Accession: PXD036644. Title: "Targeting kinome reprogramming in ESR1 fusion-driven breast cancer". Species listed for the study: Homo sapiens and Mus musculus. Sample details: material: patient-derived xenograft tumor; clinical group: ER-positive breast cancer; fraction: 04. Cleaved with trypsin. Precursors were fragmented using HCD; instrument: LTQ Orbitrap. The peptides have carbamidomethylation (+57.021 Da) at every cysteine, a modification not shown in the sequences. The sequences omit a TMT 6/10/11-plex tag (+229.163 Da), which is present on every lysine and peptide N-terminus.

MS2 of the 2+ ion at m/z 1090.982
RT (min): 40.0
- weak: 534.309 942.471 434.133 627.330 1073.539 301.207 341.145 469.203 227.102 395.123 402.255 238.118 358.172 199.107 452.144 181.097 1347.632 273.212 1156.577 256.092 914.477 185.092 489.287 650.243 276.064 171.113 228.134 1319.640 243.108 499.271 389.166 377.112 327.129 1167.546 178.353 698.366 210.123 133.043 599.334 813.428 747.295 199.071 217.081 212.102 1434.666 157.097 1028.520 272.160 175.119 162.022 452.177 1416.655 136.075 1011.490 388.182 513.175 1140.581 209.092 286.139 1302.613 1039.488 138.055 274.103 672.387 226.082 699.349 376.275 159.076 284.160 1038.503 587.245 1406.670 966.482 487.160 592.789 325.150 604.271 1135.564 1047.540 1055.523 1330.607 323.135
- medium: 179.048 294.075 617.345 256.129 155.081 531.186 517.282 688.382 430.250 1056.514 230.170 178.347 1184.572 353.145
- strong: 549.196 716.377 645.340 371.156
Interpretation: AESQAPENQYSPTPGTDC (99%)
Formula: C87[13C]4H138N23[15N]O36S
Calculated monoisotopic mass: 2179.9531 Da
Bond coverage: 17 of 17
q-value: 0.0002
From protein: Complement component C1q receptor (Cd93, O89103)
Location: 627-644
Residues whose order the peaks leave open: none
Peak labels: 133.043 immonium C(cam), 136.075 immonium Y, 155.081 PG internal, 157.097 SP-CO internal, 159.076 GT internal, 171.113 PT-CO internal, 179.048 y(1), 181.097 PT-H2O internal, 185.092 SP internal, 199.071 ES-H2O internal, 199.107 PT internal, 209.092 PE-H2O internal, 217.081 ES internal, 227.102 PE internal, 230.170 whole tag, 238.118 TPG-H2O internal, 243.108 NQ internal, 256.092 GTD-H2O internal, 256.129 TPG internal, 273.212 a(1), 274.103 GTD internal, 276.064 y(2)-H2O, 286.139 SPT internal, 294.075 y(2), 301.207 b(1), 323.135 PEN-H2O internal, 341.145 PEN internal, 371.156 PGTD internal, 377.112 y(3)-H2O, 395.123 y(3), 402.255 a(2), 430.250 b(2), 434.133 y(4)-H2O, 452.144 y(4), 469.203 PENQ internal, 489.287 a(3), 499.271 b(3)-H2O, 517.282 b(3), 531.186 y(5)-H2O, 549.196 y(5), 617.345 a(4), 627.330 b(4)-H2O, 645.340 b(4), 650.243 y(6), 688.382 a(5), 698.366 b(5)-H2O, 699.349 b(5)-NH3, 716.377 b(5), 747.295 y(7), 813.428 b(6), 914.477 a(7), 942.471 b(7), 1028.520 a(8), 1038.503 b(8)-H2O, 1039.488 b(8)-NH3, 1056.514 b(8), 1156.577 a(9), 1167.546 b(9)-NH3, 1184.572 b(9), 1319.640 a(10), 1330.607 b(10)-NH3, 1347.632 b(10), 1406.670 a(11), 1416.655 b(11)-H2O, 1434.666 b(11)